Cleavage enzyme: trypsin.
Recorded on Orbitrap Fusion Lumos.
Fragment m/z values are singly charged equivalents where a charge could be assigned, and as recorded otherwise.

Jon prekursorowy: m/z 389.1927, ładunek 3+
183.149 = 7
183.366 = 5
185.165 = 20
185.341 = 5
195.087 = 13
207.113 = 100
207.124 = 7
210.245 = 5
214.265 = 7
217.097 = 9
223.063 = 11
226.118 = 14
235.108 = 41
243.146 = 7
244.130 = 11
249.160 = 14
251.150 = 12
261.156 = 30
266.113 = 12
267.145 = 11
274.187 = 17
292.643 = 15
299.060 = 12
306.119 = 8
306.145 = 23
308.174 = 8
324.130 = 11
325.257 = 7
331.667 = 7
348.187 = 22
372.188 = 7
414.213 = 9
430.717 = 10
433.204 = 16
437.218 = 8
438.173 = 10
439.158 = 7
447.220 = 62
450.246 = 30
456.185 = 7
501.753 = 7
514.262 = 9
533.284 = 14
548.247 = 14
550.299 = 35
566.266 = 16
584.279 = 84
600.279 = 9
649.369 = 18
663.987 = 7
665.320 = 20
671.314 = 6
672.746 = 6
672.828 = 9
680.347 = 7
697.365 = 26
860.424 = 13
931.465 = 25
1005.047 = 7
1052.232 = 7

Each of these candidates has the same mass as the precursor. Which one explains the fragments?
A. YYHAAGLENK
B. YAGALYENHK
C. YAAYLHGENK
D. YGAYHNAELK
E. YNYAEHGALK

Answer: C (YAAYLHGENK).

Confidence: 99%
Peak assignments: 195.09 (int(HG)); 207.11 (a2); 217.10 (b2-H2O); 235.11 (b2); 243.15 (y2-H2O); 244.13 (y2-NH3); 251.15 (int(LH)); 261.16 (y2); 292.64 (y5^2); 306.12 (int(HGE-H2O)); 306.15 (b3); 308.17 (int(LHG)); 324.13 (int(HGE)); 372.19 (y3-H2O); 414.21 (int(YLH)); 430.72 (y7^2); 437.22 (int(LHGE)); 438.17 (int(HGEN)); 447.22 (y4); 501.75 (y9^2); 566.27 (y5-H2O); 584.28 (y5); 697.37 (y6); 860.42 (y7); 931.47 (y8)